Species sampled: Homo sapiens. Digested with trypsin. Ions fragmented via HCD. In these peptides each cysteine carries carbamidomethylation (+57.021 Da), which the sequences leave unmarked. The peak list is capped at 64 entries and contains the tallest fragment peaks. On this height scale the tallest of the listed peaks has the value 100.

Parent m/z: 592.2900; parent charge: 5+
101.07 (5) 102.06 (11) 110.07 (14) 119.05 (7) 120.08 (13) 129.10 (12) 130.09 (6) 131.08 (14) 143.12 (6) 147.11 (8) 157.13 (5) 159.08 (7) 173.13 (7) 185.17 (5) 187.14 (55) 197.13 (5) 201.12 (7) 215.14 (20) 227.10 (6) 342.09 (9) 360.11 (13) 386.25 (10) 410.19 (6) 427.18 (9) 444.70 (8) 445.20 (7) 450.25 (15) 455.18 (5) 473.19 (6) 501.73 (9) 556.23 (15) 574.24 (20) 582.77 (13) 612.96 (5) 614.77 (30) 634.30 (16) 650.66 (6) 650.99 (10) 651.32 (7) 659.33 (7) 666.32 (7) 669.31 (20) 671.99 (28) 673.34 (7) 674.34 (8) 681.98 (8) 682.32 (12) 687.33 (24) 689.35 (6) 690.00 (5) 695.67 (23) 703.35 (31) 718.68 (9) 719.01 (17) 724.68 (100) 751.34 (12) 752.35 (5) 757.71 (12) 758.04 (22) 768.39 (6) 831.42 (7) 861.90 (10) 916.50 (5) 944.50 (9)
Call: TIEDDLVSALVRSGCIPENHGEDM(ox)RK
Conf.: 99%
Lower-ranked matches: none
Chemical formula: C121H201N37O45S2
Theoretical neutral mass: 2956.4019 Da
Mass error: +4.0 ppm
Cleavages seen: 13 of 25
Source protein: Pseudouridylate synthase 1 homolog (PUS1, Q9Y606)
Position in protein: 111-136
Protein's organism: Homo sapiens
Order not fixed by the main ion series: T1-I2, E3-D5, V11-I16, P17-E18, G21-D23, M24-R25
Explained peaks:
101.07 (5) [unknown] 102.06 (11) [immonium E] 110.07 (14) [immonium H] 119.05 (7) [unknown] 120.08 (13) [unknown] 129.10 (12) [y1-H2O] 130.09 (6) [y1-NH3] 131.08 (14) [SA-CO internal] 143.12 (6) [unknown] 147.11 (8) [y1] 157.13 (5) [unknown] 159.08 (7) [SA internal] 173.13 (7) [unknown] 185.17 (5) [unknown] 187.14 (55) [a2] 197.13 (5) [b2-H2O] 201.12 (7) [unknown] 215.14 (20) [b2] 227.10 (6) [PE internal] 342.09 (9) [EDD-H2O internal] 360.11 (13) [EDD internal] 386.25 (10) [y3-CH4SO] 410.19 (6) [y10^3+] 427.18 (9) [unknown] 444.70 (8) [y7^2+] 445.20 (7) [unknown] 450.25 (15) [y3] 455.18 (5) [unknown] 473.19 (6) [IEDD internal] 501.73 (9) [y8^2+] 556.23 (15) [b5-H2O] 574.24 (20) [b5] 582.77 (13) [y10-CH4SO^2+] 612.96 (5) [unknown] 614.77 (30) [y10^2+] 634.30 (16) [y16^3+] 650.66 (6) [unknown] 650.99 (10) [unknown] 651.32 (7) [unknown] 659.33 (7) [a6] 666.32 (7) [unknown] 669.31 (20) [b6-H2O] 671.99 (28) [y17^3+] 673.34 (7) [unknown] 674.34 (8) [unknown] 681.98 (8) [unknown] 682.32 (12) [unknown] 687.33 (24) [b6] 689.35 (6) [unknown] 690.00 (5) [unknown] 695.67 (23) [y18^3+] 703.35 (31) [unknown] 718.68 (9) [unknown] 719.01 (17) [unknown] 724.68 (100) [y19^3+] 751.34 (12) [y6] 752.35 (5) [unknown] 757.71 (12) [y20^3+] 758.04 (22) [y20^3+ isotope] 768.39 (6) [unknown] 831.42 (7) [unknown] 861.90 (10) [unknown] 916.50 (5) [unknown] 944.50 (9) [unknown]